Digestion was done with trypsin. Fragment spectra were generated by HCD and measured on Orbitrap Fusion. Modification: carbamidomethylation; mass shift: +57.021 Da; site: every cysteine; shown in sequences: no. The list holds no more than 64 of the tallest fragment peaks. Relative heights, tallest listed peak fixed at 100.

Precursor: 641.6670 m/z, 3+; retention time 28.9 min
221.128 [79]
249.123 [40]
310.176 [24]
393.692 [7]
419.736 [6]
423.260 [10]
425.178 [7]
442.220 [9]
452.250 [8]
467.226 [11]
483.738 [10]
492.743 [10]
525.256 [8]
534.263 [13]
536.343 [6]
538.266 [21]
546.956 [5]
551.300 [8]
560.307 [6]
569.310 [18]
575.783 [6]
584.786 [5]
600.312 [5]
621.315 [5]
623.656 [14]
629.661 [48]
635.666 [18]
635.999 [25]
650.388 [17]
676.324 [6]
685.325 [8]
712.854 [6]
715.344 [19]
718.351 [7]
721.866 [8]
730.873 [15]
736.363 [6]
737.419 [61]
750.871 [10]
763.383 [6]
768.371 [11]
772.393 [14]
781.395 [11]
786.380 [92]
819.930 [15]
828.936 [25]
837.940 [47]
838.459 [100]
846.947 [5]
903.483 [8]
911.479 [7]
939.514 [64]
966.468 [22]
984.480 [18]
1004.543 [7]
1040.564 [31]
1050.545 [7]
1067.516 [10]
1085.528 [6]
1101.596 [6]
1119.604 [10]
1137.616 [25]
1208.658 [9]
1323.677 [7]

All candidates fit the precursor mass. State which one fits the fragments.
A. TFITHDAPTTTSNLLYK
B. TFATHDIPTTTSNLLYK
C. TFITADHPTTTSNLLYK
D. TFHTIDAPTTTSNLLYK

Pick A, TFITHDAPTTTSNLLYK.

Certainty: 0.99
Explained peaks: a2 at 221.128; b2 at 249.123; y2 at 310.176; b7^2+ at 393.692; y7^2+ at 419.736; y3 at 423.260; int THDA at 425.178; b8^2+ at 442.220; int ITHD at 467.226; b9-H2O^2+ at 483.738; b9^2+ at 492.743; b10-H2O^2+ at 534.263; y4 at 536.343; y10-H2O^2+ at 560.307; y10^2+ at 569.310; b11-H2O^2+ at 584.786; b5 at 600.312; parent-H2O^3+ at 635.666; parent-NH3^3+ at 635.999; y5 at 650.388; b13-H2O^2+ at 685.325; b6 at 715.344; y13-H2O^2+ at 721.866; y13^2+ at 730.873; y6 at 737.419; b14^2+ at 750.871; b7-H2O at 768.371; y14-H2O^2+ at 772.393; y14^2+ at 781.395; b7 at 786.380; y15-H2O^2+ at 828.936; y15^2+ at 837.940; y7 at 838.459; y16^2+ at 911.479; y8 at 939.514; b9-H2O at 966.468; b9 at 984.480; y9 at 1040.564; b10-H2O at 1067.516; b10 at 1085.528; y10-H2O at 1119.604; y10 at 1137.616; y11 at 1208.658; y12 at 1323.677